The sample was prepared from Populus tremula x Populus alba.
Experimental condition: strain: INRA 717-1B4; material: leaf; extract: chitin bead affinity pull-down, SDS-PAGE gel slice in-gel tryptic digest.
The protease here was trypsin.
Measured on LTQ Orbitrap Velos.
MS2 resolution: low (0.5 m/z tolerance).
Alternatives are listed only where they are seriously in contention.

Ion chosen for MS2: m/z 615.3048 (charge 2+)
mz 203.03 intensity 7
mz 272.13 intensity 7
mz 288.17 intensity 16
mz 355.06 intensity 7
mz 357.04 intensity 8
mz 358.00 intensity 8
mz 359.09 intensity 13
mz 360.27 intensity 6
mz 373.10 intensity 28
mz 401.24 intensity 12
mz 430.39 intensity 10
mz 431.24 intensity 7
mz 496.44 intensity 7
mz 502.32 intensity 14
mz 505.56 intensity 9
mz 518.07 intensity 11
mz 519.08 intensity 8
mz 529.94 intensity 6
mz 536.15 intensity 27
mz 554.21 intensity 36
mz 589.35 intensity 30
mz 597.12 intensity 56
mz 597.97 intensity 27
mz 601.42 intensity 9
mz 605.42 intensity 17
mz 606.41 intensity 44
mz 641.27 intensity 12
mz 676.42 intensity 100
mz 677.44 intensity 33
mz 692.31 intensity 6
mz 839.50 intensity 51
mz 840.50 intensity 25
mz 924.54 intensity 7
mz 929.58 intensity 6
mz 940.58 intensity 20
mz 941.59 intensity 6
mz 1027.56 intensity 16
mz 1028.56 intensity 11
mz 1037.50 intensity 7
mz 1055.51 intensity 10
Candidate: SDSTYSSTLLR
Confidence in the match: very high
Lower-ranked matches: nothing close
Monoisotopic mass: 1228.5935 Da
Matched intensity: 70%
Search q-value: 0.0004
Matched peaks:
mz 203.03 intensity 7 (b2)
mz 272.13 intensity 7 (b3-18)
mz 288.17 intensity 16 (y2)
mz 355.06 intensity 7 (unknown)
mz 357.04 intensity 8 (unknown)
mz 358.00 intensity 8 (unknown)
mz 359.09 intensity 13 (unknown)
mz 360.27 intensity 6 (unknown)
mz 373.10 intensity 28 (b4-18)
mz 401.24 intensity 12 (y3)
mz 430.39 intensity 10 (unknown)
mz 431.24 intensity 7 (unknown)
mz 496.44 intensity 7 (unknown)
mz 502.32 intensity 14 (y4)
mz 505.56 intensity 9 (unknown)
mz 518.07 intensity 11 (unknown)
mz 519.08 intensity 8 (unknown)
mz 529.94 intensity 6 (unknown)
mz 536.15 intensity 27 (b5-18)
mz 554.21 intensity 36 (b5)
mz 589.35 intensity 30 (y5)
mz 597.12 intensity 56 (unknown)
mz 597.97 intensity 27 (unknown)
mz 601.42 intensity 9 (unknown)
mz 605.42 intensity 17 (unknown)
mz 606.41 intensity 44 (precursor-18^2)
mz 641.27 intensity 12 (b6)
mz 676.42 intensity 100 (y6)
mz 677.44 intensity 33 (y6 M+1)
mz 692.31 intensity 6 (unknown)
mz 839.50 intensity 51 (y7)
mz 840.50 intensity 25 (y7 M+1)
mz 924.54 intensity 7 (b9-18)
mz 929.58 intensity 6 (unknown)
mz 940.58 intensity 20 (y8)
mz 941.59 intensity 6 (y8 M+1)
mz 1027.56 intensity 16 (y9)
mz 1028.56 intensity 11 (y9 M+1)
mz 1037.50 intensity 7 (b10-18)
mz 1055.51 intensity 10 (b10)